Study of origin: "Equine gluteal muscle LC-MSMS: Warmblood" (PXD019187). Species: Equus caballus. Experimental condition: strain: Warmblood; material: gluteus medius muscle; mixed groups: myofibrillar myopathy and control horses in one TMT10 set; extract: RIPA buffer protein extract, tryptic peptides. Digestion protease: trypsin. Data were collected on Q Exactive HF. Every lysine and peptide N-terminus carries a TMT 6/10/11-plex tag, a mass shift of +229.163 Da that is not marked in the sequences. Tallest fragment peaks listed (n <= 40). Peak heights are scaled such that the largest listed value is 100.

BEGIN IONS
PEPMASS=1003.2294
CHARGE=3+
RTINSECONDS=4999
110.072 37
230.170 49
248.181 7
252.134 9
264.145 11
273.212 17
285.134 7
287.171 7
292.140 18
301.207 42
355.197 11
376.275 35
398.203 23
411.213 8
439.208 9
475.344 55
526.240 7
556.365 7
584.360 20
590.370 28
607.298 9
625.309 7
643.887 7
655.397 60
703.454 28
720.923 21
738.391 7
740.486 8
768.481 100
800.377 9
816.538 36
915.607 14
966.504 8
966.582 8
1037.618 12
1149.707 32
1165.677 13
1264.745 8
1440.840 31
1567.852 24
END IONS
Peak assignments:
110.072: immonium H
230.170: intact tag
273.212: a1
285.134: HF internal
292.140: PGH internal
301.207: b1
355.197: PSVA internal
376.275: y1
398.203: PTAQ internal
439.208: PGHF internal
475.344: y2
526.240: PGHFS internal
556.365: a4
584.360: b4
590.370: y3
625.309: PGHFSV internal
643.887: y9++
655.397: b5
703.454: y4
720.923: y11++
740.486: a6
768.481: b6
816.538: y5
915.607: y6
966.582: b8
1037.618: b9
1149.707: y8
1165.677: b10
1264.745: b11
1440.840: y11
1567.852: b14
Candidate peptides:
* APSVALPTAQVSTDPGHFSVLLDVK | 99%
Formula: C131[13C]8H225N31[15N]2O40 | Calculated monoisotopic mass: 3006.6796 Da | Matched intensity: 91% | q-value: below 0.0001 | Source protein: Heat shock protein beta-6 (HSPB6, A0A3Q2HPI8) | Protein's organism: Equus caballus